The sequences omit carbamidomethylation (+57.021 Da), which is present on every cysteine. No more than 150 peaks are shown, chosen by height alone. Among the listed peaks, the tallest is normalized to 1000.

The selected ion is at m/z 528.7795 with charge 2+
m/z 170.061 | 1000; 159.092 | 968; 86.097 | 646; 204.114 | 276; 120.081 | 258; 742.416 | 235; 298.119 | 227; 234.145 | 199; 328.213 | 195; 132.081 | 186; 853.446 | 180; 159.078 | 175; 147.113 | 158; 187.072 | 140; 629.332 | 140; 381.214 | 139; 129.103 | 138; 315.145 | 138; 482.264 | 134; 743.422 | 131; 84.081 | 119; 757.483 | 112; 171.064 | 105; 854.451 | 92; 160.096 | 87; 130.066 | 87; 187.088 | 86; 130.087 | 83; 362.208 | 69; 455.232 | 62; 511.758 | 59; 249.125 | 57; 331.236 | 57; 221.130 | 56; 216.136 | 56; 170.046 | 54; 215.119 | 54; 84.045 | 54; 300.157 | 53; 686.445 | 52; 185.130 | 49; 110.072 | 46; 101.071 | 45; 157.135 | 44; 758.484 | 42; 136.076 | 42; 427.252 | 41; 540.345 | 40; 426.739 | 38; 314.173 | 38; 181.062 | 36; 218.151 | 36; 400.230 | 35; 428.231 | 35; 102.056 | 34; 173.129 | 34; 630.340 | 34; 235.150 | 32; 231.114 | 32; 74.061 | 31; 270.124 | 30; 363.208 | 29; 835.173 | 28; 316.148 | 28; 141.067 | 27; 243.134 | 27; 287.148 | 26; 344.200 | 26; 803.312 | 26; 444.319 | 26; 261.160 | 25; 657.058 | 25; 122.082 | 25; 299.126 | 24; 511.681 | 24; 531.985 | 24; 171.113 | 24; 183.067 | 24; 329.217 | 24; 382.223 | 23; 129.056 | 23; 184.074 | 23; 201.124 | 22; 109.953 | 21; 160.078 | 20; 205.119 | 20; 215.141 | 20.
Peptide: WQLFTFSK (firm, 99%)
Chemical formula: C53H73N11O12
Calculated mass: 1055.5440 Da
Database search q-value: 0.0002
Explained peaks: 147.113 (y1 +K), 234.145 (y2 +S), 381.214 (y3 +F), 482.264 (y4 +T), 629.332 (y5 +F), 742.416 (y6 +L), 315.145 (b2 +WQ), 428.231 (b3 +L), 129.103 (y1-H2O), 130.087 (y1-NH3), 216.136 (y2-H2O), 853.446 (y7-NH3), 426.739 (y7-H2O++), 298.119 (b2-NH3), 287.148 (a2), 221.130 (internal FT-CO), 231.114 (internal FT-H2O), 249.125 (internal FT), 261.160 (internal LF), 344.200 (internal LFT-H2O), 362.208 (internal LFT), 74.061 (immonium T), 84.045 (immonium Q-NH3), 84.081 (immonium K-NH3), 86.097 (immonium L/I), 101.071 (immonium Q), 120.081 (immonium F), 159.092 (immonium W), 160.096 (immonium W isotope), 235.150 (y2 isotope), 316.148 (b2 isotope), 363.208 (internal LFT isotope), 630.340 (y5 isotope), 743.422 (y6 isotope), 854.451 (y7-NH3 isotope)

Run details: Experimental condition: organism: Arabidopsis thaliana; strain: Columbia; material: submerged culture medium; genotype: wild type; medium: B5 liquid medium with 1% sucrose; extract: Lys-C/trypsin digest. The protease used was trypsin. Fragment spectra were generated by HCD and measured on Q Exactive.